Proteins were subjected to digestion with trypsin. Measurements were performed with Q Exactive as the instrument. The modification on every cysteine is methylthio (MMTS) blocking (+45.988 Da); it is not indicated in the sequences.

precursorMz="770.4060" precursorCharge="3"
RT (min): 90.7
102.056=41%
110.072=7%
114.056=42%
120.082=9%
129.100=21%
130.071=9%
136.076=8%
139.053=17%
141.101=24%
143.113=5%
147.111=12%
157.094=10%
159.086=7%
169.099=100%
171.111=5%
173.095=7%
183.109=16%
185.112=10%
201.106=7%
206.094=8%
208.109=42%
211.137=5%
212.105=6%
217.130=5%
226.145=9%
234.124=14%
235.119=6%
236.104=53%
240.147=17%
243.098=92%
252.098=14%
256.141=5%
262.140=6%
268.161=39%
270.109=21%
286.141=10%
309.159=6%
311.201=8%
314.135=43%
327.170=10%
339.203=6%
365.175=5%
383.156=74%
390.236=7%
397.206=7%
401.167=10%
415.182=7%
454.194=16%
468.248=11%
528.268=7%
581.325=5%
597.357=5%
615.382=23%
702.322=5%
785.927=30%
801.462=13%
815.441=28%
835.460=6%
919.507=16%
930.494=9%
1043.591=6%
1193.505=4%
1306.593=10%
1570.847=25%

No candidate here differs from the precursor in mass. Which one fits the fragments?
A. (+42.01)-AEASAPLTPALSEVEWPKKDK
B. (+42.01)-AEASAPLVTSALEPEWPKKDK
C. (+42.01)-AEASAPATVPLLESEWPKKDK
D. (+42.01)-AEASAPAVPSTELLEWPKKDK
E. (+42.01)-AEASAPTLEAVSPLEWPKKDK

D
The number of matched b and y ions is 11 for A, 11 for B, 12 for C, 14 for D and 12 for E.

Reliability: confident
Annotation:
102.056,imm(E)
114.056,b1
147.111,y1
243.098,b2
262.140,y2
286.141,a3
314.135,b3
339.203,int(APAV)
383.156,b4-H2O
390.236,y3
401.167,b4
415.182,int(PSTE)
454.194,b5-H2O
528.268,int(PSTEL)
615.382,y5
785.927,y13^2+
801.462,y6
835.460,y14^2+
919.507,y16^2+
1043.591,y8
1570.847,y13